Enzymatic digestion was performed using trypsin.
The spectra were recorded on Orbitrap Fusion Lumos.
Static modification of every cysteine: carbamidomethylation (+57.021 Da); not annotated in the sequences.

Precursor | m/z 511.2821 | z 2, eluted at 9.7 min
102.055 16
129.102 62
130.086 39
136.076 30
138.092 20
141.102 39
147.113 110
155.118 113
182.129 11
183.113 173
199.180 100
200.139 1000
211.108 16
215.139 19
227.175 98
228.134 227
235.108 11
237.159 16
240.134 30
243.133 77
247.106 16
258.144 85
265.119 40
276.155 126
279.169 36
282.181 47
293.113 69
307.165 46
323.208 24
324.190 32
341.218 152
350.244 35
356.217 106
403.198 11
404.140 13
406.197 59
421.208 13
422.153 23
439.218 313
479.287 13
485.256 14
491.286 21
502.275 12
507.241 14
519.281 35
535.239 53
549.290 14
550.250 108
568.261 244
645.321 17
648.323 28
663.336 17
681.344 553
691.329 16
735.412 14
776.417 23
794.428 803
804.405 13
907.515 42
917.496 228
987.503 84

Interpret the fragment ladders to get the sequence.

The precursor at m/z 511.2821, charge 2+, has a neutral mass of 1020.550 Da.

Here is the y series, read from the C-terminus and starting from water plus a proton (19.018):
y1 147.113: +128.095 = K
y2 276.155: +129.042 = E
y3 439.218: +163.063 = Y
y4 568.261: +129.043 = E
y5 681.344: +113.083 = L/I
y6 794.428: +113.084 = L/I
y7 907.515: +113.087 = L/I
What remains between the final y ion and the whole peptide (MH+)? 114.04 = N

The b series is read from the N-terminus and starts from a proton (1.007):
b2 228.134: +227.127 = maybe A + R, or L/I + N, or Q + V; order not shown
b3 341.218: +113.084 = L/I

Peptide: NLLLEYEK | calculated mass: 1020.549 Da. The steps do not tell L from I, so the letters chosen there are not shown by the ladders.

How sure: 99%
Marked peaks: 147.11 -> y1; 276.16 -> y2; 439.22 -> y3; 568.26 -> y4; 681.34 -> y5; 794.43 -> y6; 907.52 -> y7; 228.13 -> b2; 341.22 -> b3; 129.10 -> y1-H2O; 130.09 -> y1-NH3; 258.14 -> y2-H2O; 421.21 -> y3-H2O; 550.25 -> y4-H2O; 663.34 -> y5-H2O; 776.42 -> y6-H2O; 211.11 -> b2-NH3; 323.21 -> b3-H2O; 324.19 -> b3-NH3; 200.14 -> a2; 502.28 -> p-H2O++; 199.18 -> int(LL-CO); 215.14 -> int(LE-CO); 227.18 -> int(LL); 243.13 -> int(LE); 265.12 -> int(EY-CO); 293.11 -> int(EY); 356.22 -> int(LLE); 406.20 -> int(LEY); 422.15 -> int(EYE); 519.28 -> int(LLEY); 535.24 -> int(LEYE); 102.06 -> imm(E); 136.08 -> imm(Y)